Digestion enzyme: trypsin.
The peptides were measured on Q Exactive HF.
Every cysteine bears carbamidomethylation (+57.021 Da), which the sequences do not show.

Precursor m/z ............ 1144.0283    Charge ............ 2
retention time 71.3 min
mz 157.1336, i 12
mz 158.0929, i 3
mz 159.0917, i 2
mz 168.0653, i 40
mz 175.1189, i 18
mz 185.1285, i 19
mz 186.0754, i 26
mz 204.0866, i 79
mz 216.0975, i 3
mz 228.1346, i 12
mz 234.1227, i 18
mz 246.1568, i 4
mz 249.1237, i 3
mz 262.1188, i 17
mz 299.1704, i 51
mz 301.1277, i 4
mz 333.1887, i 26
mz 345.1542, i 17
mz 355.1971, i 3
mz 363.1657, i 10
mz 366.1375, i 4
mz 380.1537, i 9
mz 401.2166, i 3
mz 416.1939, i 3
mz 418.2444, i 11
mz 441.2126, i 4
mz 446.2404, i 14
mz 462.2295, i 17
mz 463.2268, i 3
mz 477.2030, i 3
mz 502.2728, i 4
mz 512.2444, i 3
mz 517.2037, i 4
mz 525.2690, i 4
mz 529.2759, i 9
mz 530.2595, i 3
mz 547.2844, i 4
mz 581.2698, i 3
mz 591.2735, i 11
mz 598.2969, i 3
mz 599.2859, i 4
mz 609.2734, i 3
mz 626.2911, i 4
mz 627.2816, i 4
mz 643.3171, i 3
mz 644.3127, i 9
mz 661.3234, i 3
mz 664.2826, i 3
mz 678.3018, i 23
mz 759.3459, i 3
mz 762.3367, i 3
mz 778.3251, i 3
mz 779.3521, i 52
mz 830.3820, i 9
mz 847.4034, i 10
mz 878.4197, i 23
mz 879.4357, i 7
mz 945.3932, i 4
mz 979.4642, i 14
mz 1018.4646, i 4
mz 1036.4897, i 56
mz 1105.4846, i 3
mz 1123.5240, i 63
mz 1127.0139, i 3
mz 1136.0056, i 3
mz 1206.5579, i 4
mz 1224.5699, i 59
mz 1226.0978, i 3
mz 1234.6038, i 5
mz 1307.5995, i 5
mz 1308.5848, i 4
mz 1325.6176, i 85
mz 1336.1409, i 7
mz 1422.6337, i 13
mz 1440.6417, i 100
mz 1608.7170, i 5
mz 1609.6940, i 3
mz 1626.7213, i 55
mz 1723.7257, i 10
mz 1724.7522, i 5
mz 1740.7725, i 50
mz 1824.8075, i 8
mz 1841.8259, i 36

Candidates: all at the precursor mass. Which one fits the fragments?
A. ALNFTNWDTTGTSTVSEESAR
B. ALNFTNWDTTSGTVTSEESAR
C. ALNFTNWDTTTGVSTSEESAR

Option B: ALNFTNWDTTSGTVTSEESAR. The b and y ion matches total 20 for A, 24 for B and 20 for C.

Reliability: 99%
Labelled peaks: [(157.1336, "a2"), (158.0929, "y1-NH3"), (159.0917, "immonium W"), (175.1189, "y1"), (185.1285, "b2"), (216.0975, "internal TN"), (228.1346, "internal LN"), (234.1227, "internal NF-CO"), (246.1568, "y2"), (249.1237, "internal FT"), (262.1188, "internal NF"), (299.1704, "b3"), (301.1277, "internal NW"), (333.1887, "y3"), (345.1542, "internal NFT-H2O"), (363.1657, "internal NFT"), (418.2444, "a4"), (446.2404, "b4"), (462.2295, "y4"), (517.2037, "internal TNWD"), (529.2759, "b5-H2O"), (530.2595, "b5-NH3"), (547.2844, "b5"), (591.2735, "y5"), (643.3171, "b6-H2O"), (661.3234, "b6"), (678.3018, "y6"), (779.3521, "y7"), (830.3820, "b7-NH3"), (847.4034, "b7"), (878.4197, "y8"), (979.4642, "y9"), (1036.4897, "y10"), (1123.5240, "y11"), (1206.5579, "y12-H2O"), (1224.5699, "y12"), (1307.5995, "y13-H2O"), (1308.5848, "b12"), (1325.6176, "y13"), (1422.6337, "y14-H2O"), (1440.6417, "y14"), (1608.7170, "y15-H2O"), (1609.6940, "y15-NH3"), (1626.7213, "y15"), (1723.7257, "y16-NH3"), (1740.7725, "y16"), (1824.8075, "y17-NH3"), (1841.8259, "y17")]